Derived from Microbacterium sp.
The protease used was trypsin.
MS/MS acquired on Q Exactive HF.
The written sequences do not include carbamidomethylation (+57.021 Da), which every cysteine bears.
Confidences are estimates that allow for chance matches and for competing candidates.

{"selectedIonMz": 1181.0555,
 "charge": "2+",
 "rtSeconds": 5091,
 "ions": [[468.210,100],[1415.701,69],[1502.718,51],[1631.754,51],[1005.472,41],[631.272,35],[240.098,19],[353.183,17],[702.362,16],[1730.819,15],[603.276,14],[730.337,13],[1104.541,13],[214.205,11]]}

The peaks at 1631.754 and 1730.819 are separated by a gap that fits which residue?
The gap amounts to 99.065; the matching residue is valine (V) at residue mass 99.068.

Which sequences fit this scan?
(pyro)-QQIDYVESPDVVSTDFVGSHR
Confidence: 99%

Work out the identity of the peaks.
702.362 y6; 1005.472 y9; 1104.541 y10; 1415.701 y13; 1502.718 y14; 1631.754 y15; 1730.819 y16; 240.098 b2; 353.183 b3; 468.210 b4; 631.272 b5; 730.337 b6; 603.276 a5

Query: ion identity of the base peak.
The peak at m/z 468.210 is b4: the first 4 residues (QQID), charge 1+.

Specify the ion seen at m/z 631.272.
The signal at m/z 631.272 is annotated b5: the first 5 residues (QQIDY), charge 1+.

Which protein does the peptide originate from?
Glyceraldehyde-3-phosphate dehydrogenase (NMQ05_12475, A0ACD4B3L6, Microbacterium maritypicum), residues 405 to 425 (not unique: other genes encoding it, 2).

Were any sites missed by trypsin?
The peptide contains none.